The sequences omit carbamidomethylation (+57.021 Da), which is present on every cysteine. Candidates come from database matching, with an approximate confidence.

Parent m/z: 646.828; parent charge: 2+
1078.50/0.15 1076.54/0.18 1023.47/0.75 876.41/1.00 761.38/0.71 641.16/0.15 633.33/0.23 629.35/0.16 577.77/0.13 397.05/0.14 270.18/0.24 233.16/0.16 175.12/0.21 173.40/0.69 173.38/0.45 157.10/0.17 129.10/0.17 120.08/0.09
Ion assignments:
y1	175.12
y5	633.33
y7	761.38
y9	1023.47
b2	157.10
b3	270.18
b9	876.41
a2	129.10
imm. F	120.08
Peptide call: GVLFDGAESEIR
Confidence in the match: 99%
Theoretical neutral mass: 1291.6408 Da; Explained intensity: 62%; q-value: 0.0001; Organism: Ferrimicrobium acidiphilum; Order taken from the database: G1-V2, F4-D5, G6-A7, E8-S9, E10-I11

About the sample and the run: The sample comes from Ferrimicrobium acidiphilum DSM 19497. Cleavage enzyme: trypsin. Mass spectrometer: Orbitrap Fusion. Fragmentation method: HCD.